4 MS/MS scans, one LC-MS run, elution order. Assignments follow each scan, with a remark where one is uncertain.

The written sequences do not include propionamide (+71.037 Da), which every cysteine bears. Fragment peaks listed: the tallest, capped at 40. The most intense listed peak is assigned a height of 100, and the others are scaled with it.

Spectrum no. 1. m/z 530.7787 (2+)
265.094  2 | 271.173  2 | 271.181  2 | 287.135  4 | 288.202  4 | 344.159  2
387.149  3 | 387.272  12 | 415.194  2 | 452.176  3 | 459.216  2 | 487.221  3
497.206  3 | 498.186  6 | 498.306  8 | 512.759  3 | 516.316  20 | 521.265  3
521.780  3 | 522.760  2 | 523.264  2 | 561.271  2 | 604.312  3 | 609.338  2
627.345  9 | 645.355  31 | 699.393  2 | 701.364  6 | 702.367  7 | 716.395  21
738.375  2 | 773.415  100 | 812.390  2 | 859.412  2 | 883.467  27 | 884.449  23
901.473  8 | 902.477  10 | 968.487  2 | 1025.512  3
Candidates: no peptide assigned

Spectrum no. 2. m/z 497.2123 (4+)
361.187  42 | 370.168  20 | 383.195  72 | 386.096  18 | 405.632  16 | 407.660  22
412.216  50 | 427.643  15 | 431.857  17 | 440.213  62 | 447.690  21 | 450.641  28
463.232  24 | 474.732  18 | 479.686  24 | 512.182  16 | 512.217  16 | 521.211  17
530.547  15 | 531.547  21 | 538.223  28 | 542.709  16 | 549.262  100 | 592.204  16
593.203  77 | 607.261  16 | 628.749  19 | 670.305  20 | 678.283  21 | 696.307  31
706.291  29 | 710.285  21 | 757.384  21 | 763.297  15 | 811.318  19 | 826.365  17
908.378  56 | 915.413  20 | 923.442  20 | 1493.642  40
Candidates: none found

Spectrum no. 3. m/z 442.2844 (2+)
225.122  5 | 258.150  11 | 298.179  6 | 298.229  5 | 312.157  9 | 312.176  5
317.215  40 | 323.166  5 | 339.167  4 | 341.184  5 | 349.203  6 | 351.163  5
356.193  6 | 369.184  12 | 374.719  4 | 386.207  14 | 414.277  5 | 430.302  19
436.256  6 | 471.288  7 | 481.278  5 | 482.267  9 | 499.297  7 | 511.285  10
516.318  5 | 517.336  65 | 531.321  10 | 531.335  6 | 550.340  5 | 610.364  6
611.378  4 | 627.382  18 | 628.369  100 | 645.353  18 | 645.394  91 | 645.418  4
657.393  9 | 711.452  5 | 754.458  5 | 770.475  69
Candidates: no confident match

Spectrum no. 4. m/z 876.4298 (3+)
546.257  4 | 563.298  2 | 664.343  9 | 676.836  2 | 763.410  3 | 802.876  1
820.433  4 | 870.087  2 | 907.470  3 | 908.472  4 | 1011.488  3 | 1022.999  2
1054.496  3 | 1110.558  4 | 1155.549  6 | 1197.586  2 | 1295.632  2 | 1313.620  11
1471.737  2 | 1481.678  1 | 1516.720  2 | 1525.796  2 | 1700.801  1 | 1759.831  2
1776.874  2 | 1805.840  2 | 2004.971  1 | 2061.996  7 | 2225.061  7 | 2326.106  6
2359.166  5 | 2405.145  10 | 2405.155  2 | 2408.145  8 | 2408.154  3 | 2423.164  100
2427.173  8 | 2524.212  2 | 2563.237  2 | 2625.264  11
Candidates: unidentified

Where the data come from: Source organism: Homo sapiens. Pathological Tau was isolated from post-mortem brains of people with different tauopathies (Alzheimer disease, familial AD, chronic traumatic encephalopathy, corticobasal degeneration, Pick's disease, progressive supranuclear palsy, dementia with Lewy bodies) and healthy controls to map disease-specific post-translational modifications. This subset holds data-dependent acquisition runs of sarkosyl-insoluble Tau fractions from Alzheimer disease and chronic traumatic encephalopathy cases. Sample conditions: material: cerebral cortex; clinical group: chronic traumatic encephalopathy; extract: sarkosyl-insoluble fraction. The protein sample was treated with trypsin for digestion. Spectrometer: timsTOF Pro.